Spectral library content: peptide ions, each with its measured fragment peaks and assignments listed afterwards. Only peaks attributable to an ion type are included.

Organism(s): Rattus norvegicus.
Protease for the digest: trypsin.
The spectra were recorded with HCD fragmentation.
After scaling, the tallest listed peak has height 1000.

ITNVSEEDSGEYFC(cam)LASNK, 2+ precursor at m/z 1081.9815
mz 129.103 intensity 113 [y(1)-H2O], mz 147.113 intensity 118 [y(1)], mz 186.124 intensity 405 [int(NV-CO)], mz 214.119 intensity 208 [int(NV)], mz 215.139 intensity 204 [b(2)], mz 216.098 intensity 146 [int(TN)], mz 261.156 intensity 248 [y(2)], mz 311.171 intensity 616 [b(3)-H2O], mz 315.166 intensity 223 [int(TNV)], mz 329.182 intensity 1000 [b(3)],
mz 348.188 intensity 710 [y(3)], mz 400.255 intensity 734 [a(4)], mz 419.225 intensity 665 [y(4)], mz 428.250 intensity 659 [b(4)], mz 497.274 intensity 124 [b(5)-H2O], mz 515.282 intensity 191 [b(5)], mz 532.309 intensity 343 [y(5)], mz 626.313 intensity 117 [b(6)-H2O], mz 644.324 intensity 120 [b(6)], mz 692.340 intensity 624 [y(6)],
mz 773.374 intensity 161 [b(7)], mz 839.409 intensity 487 [y(7)], mz 888.389 intensity 122 [b(8)], mz 975.423 intensity 161 [b(9)], mz 1002.473 intensity 394 [y(8)], mz 1161.482 intensity 135 [b(11)], mz 1188.539 intensity 438 [y(10)], mz 1275.567 intensity 460 [y(11)], mz 1390.599 intensity 539 [y(12)], mz 1519.636 intensity 422 [y(13)],
mz 1648.689 intensity 300 [y(14)], mz 1735.710 intensity 946 [y(15)]
Certainty: 99%

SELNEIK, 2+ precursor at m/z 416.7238
mz 129.103 intensity 309 [y(1)-H2O], mz 130.087 intensity 103 [y(1)-NH3], mz 147.113 intensity 285 [y(1)], mz 189.087 intensity 858 [a(2)], mz 217.083 intensity 547 [b(2)], mz 260.197 intensity 221 [y(2)], mz 357.177 intensity 120 [int(ELN)], mz 503.285 intensity 343 [y(4)], mz 616.376 intensity 1000 [y(5)]
Certainty: 95%

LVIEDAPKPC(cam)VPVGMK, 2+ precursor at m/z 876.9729
mz 129.103 intensity 181 [y(1)-H2O], mz 147.113 intensity 254 [y(1)], mz 185.165 intensity 297 [a(2)], mz 213.160 intensity 544 [b(2)], mz 226.156 intensity 210 [int(PK)], mz 243.134 intensity 149 [int(IE)], mz 316.116 intensity 87 [int(EDA)], mz 326.245 intensity 87 [b(3)], mz 335.175 intensity 562 [y(3)], mz 358.161 intensity 182 [int(IED)],
mz 531.297 intensity 885 [y(5)], mz 570.318 intensity 276 [b(5)], mz 582.311 intensity 89 [int(PKPC(cam)V)], mz 592.320 intensity 282 [y(11) 2+], mz 641.351 intensity 218 [b(6)], mz 649.838 intensity 166 [y(12) 2+], mz 714.357 intensity 278 [y(13) 2+], mz 770.896 intensity 645 [y(14) 2+], mz 867.963 intensity 154 [prec-H2O 2+], mz 887.448 intensity 567 [y(8)],
mz 1112.597 intensity 1000 [y(10)], mz 1183.634 intensity 279 [y(11)], mz 1222.648 intensity 417 [b(11)], mz 1298.646 intensity 141 [y(12)], mz 1427.708 intensity 176 [y(13)]
Certainty: 99%

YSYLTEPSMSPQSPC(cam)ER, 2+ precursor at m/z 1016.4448
mz 136.076 intensity 144 [Y immonium], mz 251.103 intensity 31 [b(2)], mz 364.188 intensity 29 [int(SYL)], mz 396.156 intensity 178 [b(3)-H2O], mz 414.164 intensity 124 [b(3)], mz 527.250 intensity 65 [b(4)], mz 561.244 intensity 139 [y(4)], mz 610.285 intensity 87 [b(5)-H2O], mz 628.294 intensity 35 [b(5)], mz 638.276 intensity 181 [y(11) 2+],
mz 648.274 intensity 83 [y(5)], mz 739.326 intensity 130 [b(6)-H2O], mz 757.338 intensity 94 [b(6)], mz 873.388 intensity 211 [y(7)], mz 960.414 intensity 154 [y(8)], mz 1007.438 intensity 72 [prec-H2O 2+], mz 1275.546 intensity 1000 [y(11)], mz 1404.588 intensity 151 [y(12)], mz 1505.629 intensity 149 [y(13)]
Certainty: 99%

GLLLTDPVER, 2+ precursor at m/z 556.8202
mz 143.118 intensity 301 [a(2)], mz 171.113 intensity 248 [b(2)], mz 284.197 intensity 509 [b(3)], mz 462.764 intensity 62 [y(8)-H2O 2+], mz 500.283 intensity 727 [y(4)], mz 615.308 intensity 200 [y(5)], mz 716.357 intensity 1000 [y(6)], mz 829.444 intensity 591 [y(7)], mz 942.519 intensity 189 [y(8)]
Certainty: 99%